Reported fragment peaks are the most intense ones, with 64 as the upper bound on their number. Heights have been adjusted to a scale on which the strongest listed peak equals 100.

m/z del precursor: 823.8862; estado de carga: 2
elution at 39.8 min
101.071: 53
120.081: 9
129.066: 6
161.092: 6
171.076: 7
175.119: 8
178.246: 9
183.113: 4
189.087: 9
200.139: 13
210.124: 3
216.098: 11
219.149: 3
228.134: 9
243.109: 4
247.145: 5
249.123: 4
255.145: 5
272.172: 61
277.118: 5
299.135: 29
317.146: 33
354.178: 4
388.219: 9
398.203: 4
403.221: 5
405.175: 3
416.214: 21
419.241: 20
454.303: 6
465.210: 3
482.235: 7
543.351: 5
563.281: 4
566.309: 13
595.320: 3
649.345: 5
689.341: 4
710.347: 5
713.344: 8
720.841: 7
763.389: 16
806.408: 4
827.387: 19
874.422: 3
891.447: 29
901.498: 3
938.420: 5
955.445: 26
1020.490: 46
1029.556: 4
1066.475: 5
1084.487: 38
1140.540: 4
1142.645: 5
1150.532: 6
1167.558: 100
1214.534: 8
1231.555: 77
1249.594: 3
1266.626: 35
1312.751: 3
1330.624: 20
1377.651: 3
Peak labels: 175.119: y1+, 272.172: y2+, 419.241: y3+, 566.309: y4+, 713.344: y5+, 827.387: y6+, 955.445: y7+, 1084.487: y8+, 1231.555: y9+, 1330.624: y10+, 189.087: b2+, 317.146: b3+, 416.214: b4+, 563.281: b5+, 255.145: y2-NH3+, 649.345: y5-CH4SO+, 763.389: y6-CH4SO+, 891.447: y7-CH4SO+, 938.420: y7-NH3+, 1020.490: y8-CH4SO+, 1066.475: y8-H2O+, 1167.558: y9-CH4SO+, 1214.534: y9-NH3+, 1266.626: y10-CH4SO+, 720.841: y11-H2O++, 171.076: b2-H2O+, 299.135: b3-H2O+, 398.203: b4-H2O+, 161.092: a2+, 388.219: a4+, 200.139: int QV-CO, 216.098: int SQ, 219.149: int VF-CO, 228.134: int QV, 243.109: int QN, 247.145: int VF, 249.123: int FE-CO, 277.118: int FE, 405.175: int FEQ, 101.071: imm. Q, 120.081: imm. F
Rank 1: TSQVFEQNM[+15.9949]FFPR (almost certain)
Elemental formula: C74H107N19O22S
Precursor error: +1.2 ppm
Intensity explained: 88%
Cleavages seen: 11 of 12
Observed mass: 1645.758 Da

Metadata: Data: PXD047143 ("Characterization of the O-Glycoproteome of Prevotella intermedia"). The analysed material came from Prevotella intermedia ATCC 25611 = DSM 20706. Proteolysis: trypsin. MS/MS acquired on Orbitrap Fusion Lumos.